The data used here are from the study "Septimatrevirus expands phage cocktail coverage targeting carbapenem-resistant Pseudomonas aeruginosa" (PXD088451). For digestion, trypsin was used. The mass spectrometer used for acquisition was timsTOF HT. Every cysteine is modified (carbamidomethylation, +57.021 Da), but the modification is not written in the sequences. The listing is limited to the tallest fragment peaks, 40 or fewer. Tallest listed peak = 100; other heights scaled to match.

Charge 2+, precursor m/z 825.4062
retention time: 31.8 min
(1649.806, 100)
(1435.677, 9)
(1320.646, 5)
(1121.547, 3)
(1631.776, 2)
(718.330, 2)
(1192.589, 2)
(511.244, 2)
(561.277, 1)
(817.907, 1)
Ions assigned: 1121.547 -> y10, 561.277 -> y10^2, 1192.589 -> y11 +A, 1320.646 -> y13 +GA, 1435.677 -> y14 +N[Deamidated], 718.330 -> y14^2, 511.244 -> b6-H2O, 1649.806 -> precursor
Proposed peptide: TIN[Deamidated]GAAPNDANHGQLR (probable, 90%)
Formula: C67H108N24O25
Monoisotopic mass: 1648.7917 Da
Precursor mass error: +3.7 ppm
Matched intensity: 98%
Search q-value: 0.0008
Residues whose order the peaks leave open: T1-I2, G4-A5, P7-R16